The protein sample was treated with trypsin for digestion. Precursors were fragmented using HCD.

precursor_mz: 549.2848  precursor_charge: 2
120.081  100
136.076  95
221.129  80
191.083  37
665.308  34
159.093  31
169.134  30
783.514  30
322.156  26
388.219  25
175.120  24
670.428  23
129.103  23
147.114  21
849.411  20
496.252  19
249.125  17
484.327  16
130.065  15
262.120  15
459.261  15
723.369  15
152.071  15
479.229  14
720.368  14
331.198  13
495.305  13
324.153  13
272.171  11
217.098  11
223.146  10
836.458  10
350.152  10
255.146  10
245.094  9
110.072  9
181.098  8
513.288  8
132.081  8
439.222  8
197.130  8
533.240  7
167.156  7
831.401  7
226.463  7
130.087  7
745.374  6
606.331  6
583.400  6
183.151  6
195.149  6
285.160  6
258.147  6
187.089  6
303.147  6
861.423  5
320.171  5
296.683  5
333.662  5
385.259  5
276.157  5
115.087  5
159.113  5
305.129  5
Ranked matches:
  FNLGNLYEK (99%)
Modified residues: none
Formula: C51H76N12O15
Monoisotopic mass: 1096.5553 Da
Explained intensity: 30%
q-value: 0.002
Observed mass: 1096.555 Da
Residues whose order the peaks leave open: F1-N2, G4-L6
Ions assigned: 147.114 = y(1) +K | 276.157 = y(2) +E | 439.222 = y(3) +Y | 723.369 = y(6) +GNL | 836.458 = y(7) +L | 262.120 = b(2) +FN | 129.103 = y(1)-H2O | 130.087 = y(1)-NH3 | 258.147 = y(2)-H2O | 245.094 = b(2)-NH3 | 120.081 = immonium F | 136.076 = immonium Y